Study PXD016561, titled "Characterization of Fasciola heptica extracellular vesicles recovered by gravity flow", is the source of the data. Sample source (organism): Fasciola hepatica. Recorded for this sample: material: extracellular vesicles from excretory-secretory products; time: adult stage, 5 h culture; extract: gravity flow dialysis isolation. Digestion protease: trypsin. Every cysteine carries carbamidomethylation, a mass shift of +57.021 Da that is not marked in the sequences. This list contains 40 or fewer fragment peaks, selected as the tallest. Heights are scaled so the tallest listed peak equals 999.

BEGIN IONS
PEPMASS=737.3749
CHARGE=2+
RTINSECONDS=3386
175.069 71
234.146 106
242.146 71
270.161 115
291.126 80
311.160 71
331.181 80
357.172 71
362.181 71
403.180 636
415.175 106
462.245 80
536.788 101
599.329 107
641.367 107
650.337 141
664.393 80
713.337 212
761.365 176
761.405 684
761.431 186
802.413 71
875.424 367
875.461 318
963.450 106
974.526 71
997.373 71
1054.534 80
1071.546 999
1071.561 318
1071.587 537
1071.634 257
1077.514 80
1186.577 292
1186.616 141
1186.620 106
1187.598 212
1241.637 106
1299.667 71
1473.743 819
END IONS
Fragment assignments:
| m/z | ion |
|---|---|
| 175.069 | b2 |
| 234.146 | y2 |
| 403.180 | b4 |
| 462.245 | y4 |
| 650.337 | y12²⁺ |
| 713.337 | b7 |
| 761.405 | y7 |
| 875.461 | y8 |
| 974.526 | y9 |
| 1054.534 | y10-NH3 |
| 1071.561 | y10 |
| 1186.577 | y11 |
| 1299.667 | y12 |
| 1473.743 | precursor |
Best hit: SSLDPVNPTTDISK
Estimated probability: 0.99
Close rivals: nothing close
Mods: none | Precursor mass error: -0.4 ppm | Share of listed intensity explained: 47% | Bond coverage: 8 of 13 | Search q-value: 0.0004 | Protein match: Uncharacterized protein (D915_007071, A0A4E0R2G7) | Position in protein: 499-512 | Measured neutral mass: 1472.735 Da | Order taken from the database: P8-T10, D11-I12, S13-K14